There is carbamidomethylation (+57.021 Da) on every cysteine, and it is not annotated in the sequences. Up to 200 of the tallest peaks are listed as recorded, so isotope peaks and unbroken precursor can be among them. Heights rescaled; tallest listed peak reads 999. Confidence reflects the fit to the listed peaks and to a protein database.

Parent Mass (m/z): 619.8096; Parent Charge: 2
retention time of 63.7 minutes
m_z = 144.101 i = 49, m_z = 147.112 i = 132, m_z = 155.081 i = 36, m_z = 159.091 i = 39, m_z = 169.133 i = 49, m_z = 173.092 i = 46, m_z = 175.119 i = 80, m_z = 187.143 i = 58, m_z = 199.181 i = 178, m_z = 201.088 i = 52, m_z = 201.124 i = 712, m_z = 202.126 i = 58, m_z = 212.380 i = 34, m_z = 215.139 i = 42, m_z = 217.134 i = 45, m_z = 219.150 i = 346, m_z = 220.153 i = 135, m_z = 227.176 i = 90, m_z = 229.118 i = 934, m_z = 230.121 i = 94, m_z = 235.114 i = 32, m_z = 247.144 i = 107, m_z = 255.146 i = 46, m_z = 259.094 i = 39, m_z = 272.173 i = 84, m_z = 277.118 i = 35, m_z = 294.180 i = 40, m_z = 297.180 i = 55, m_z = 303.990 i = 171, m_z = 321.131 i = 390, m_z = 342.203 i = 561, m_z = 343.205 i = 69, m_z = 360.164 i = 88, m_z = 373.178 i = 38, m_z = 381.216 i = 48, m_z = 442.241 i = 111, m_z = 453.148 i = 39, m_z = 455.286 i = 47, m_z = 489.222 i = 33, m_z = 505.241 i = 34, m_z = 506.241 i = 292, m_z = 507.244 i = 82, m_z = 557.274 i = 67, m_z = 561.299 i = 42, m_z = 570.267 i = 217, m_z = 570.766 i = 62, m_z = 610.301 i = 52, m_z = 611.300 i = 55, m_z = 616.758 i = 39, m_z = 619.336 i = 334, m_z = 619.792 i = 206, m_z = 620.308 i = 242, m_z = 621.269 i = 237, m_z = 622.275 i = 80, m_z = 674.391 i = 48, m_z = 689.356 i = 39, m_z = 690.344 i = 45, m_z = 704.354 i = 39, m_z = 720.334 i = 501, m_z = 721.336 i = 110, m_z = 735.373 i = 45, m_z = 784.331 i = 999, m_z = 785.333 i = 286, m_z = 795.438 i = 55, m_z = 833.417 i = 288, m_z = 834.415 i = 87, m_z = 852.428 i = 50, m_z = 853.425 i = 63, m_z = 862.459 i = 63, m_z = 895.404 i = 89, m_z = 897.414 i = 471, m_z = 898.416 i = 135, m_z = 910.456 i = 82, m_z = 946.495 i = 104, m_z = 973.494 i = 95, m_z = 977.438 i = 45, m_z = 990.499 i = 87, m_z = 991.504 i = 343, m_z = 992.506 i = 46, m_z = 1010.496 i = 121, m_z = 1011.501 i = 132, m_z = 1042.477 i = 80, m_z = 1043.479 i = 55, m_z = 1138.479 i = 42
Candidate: DLLIYDSM(ox)PR, probability 99%
Modifications: oxidation on M8 | Precursor error: +2.7 ppm | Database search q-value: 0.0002 | Observed mass: 1237.605 Da
Peak annotations: y6 = 784.33; b2 = 229.12; a2 = 201.12; b3 = 342.20; y6-CH4SO = 720.33; y7 = 897.41; y4 = 506.24; y7-CH4SO = 833.42; y6 isotope = 785.33; internal LL-CO = 199.18; y7 isotope = 898.42; y8 isotope = 1011.50; y8 = 1010.50; y4-CH4SO = 442.24; y6-CH4SO isotope = 721.34; y8-CH4SO = 946.50; b2 isotope = 230.12; internal LL = 227.18; y7-CH4SO isotope = 834.42; y2 = 272.17; y4 isotope = 507.24; y1 = 175.12; b3 isotope = 343.21; a2 isotope = 202.13; precursor-NH3²⁺ = 611.30; b4 = 455.29; y2-NH3 = 255.15

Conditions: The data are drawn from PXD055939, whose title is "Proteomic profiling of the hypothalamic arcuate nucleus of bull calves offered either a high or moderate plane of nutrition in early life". Derived from Bos taurus. Conditions of this sample: material: hypothalamic arcuate nucleus. The digesting enzyme was trypsin. The instrument in this experiment was Q Exactive HF; ions were fragmented by HCD.